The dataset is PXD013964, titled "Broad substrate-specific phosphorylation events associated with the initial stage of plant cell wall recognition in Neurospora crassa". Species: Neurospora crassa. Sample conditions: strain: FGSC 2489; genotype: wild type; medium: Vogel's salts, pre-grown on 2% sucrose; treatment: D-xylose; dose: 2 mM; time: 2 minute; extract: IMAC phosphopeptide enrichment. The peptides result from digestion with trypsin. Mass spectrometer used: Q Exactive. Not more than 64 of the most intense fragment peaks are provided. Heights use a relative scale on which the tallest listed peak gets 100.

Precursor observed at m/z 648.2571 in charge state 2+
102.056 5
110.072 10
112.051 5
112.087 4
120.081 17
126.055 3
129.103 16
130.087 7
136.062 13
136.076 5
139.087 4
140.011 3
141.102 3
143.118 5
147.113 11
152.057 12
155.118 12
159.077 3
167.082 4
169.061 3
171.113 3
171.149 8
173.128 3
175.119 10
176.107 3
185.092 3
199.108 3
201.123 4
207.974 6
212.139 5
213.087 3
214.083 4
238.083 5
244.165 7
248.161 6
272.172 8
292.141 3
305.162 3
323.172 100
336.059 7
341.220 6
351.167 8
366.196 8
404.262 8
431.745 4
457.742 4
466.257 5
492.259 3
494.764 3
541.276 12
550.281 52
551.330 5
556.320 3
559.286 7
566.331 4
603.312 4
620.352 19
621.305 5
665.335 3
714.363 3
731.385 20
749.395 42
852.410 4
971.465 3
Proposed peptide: (pyro)-QGS(ph)LES(ph)FRTK (confident)
Chemical formula: C49H80N14O23P2
Precursor error: +0.0 ppm
Bonds covered: 6 of 9
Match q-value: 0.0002
Taxon: Neurospora crassa
Precursor neutral mass: 1294.500 Da
Residues whose order the peaks leave open: Q1-G2, L4-S6
Interpreted peaks: imm. E (102.056), imm. R-NH3 (112.087), imm. F (120.081), y1-H2O (129.103), y1-NH3 (130.087), y1 (147.113), b2 (169.061), b3-H3PO4 (238.083), y2 (248.161), b3 (336.059), b4-H3PO4 (351.167), y3 (404.262), y7-H3PO4²⁺ (431.745), y4 (551.330), y5-H3PO4 (620.352), y6-H3PO4 (749.395)